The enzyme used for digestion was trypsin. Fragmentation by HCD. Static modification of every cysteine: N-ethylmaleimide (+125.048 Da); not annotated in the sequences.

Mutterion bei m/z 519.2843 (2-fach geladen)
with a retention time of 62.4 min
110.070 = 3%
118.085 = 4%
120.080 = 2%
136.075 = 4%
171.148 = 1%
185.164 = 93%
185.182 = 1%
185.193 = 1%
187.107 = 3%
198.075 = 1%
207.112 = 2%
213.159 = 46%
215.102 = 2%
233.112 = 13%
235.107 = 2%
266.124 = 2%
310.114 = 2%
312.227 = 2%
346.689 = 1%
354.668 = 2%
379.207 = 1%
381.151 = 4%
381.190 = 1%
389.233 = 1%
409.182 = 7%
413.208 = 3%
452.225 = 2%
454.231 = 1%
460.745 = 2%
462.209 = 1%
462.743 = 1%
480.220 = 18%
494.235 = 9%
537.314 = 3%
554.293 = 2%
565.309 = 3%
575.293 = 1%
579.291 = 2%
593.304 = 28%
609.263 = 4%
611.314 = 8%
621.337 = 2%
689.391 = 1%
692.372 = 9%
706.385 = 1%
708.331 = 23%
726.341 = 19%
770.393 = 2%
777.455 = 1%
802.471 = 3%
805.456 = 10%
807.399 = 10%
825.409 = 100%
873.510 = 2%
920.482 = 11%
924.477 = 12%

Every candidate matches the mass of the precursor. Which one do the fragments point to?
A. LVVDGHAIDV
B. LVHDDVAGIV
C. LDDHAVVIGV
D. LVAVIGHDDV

A, i.e. LVVDGHAIDV. Matched b and y fragment ions: 17 for A, 9 for B, 5 for C and 10 for D.

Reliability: 0.99
Identified fragments: 110.070: immonium H, 118.085: y(1), 185.164: a(2), 213.159: b(2), 215.102: y(2)-H2O, 233.112: y(2), 266.124: int. GHA, 310.114: int. DGH, 312.227: b(3), 346.689: b(7)++, 354.668: y(7)-H2O++, 379.207: int. GHAI, 381.151: int. DGHA, 409.182: int. VDGH, 413.208: y(8)++, 460.745: b(9)++, 462.743: y(9)++, 554.293: y(5), 593.304: y(6)-H2O, 611.314: y(6), 621.337: b(6), 692.372: b(7), 708.331: y(7)-H2O, 726.341: y(7), 805.456: b(8), 807.399: y(8)-H2O, 825.409: y(8), 920.482: b(9), 924.477: y(9)